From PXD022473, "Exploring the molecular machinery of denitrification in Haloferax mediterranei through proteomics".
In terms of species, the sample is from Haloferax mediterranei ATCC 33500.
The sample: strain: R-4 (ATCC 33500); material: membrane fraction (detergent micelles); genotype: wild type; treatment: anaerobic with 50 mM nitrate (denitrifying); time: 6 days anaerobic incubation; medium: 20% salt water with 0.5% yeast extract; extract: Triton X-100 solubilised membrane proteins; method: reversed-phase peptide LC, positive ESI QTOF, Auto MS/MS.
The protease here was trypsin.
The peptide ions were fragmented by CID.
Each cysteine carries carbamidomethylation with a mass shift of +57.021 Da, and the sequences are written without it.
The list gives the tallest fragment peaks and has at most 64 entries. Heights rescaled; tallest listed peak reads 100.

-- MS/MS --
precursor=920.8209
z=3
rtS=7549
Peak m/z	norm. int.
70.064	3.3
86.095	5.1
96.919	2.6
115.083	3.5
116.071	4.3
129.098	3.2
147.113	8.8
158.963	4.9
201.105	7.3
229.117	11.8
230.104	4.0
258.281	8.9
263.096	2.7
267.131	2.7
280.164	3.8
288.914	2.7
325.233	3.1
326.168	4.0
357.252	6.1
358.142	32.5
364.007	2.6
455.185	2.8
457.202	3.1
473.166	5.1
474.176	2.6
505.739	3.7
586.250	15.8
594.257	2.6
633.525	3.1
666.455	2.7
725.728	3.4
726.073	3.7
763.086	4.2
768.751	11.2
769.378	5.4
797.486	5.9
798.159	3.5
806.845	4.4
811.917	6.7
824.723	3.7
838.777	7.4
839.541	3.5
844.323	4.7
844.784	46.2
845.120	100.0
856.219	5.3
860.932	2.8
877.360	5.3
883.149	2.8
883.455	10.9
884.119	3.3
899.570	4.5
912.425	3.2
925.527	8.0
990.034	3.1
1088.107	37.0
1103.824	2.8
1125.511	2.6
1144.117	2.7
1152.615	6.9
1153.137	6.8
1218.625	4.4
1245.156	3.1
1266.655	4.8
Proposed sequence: IDPMEPVESQVDDALDALRPVLPIK
Estimated confidence: 90%
Elemental formula: C122H202N30O40S; Monoisotopic mass: 2759.4415 Da; Bond coverage: 9 of 24; Protein: RNA-associated protein (HFX_1422, I3R4H2); Protein's organism: Haloferax mediterranei; Residues the ladder does not order: I1-D2, P6-V7, S9-R19, P20-L22, P23-I24
Annotation:
| m/z | ion |
|---|---|
| 845.12 | y23^3 isotope |
| 844.78 | y23^3 |
| 1088.11 | y20^2 |
| 358.14 | internal-PME |
| 586.25 | b5 |
| 229.12 | b2 |
| 147.11 | y1 |
| 925.53 | y17^2 |
| 1152.62 | y21^2 |
| 357.25 | y3 |
| 473.17 | internal-DPME |
| 86.10 | imm. L/I |
| 1266.66 | y23^2 |
| 326.17 | b3 |
| 70.06 | imm. P |
| 990.03 | y18^2 |
| 457.20 | b4 |
| 1144.12 | y21-17^2 |
| 666.46 | y6 |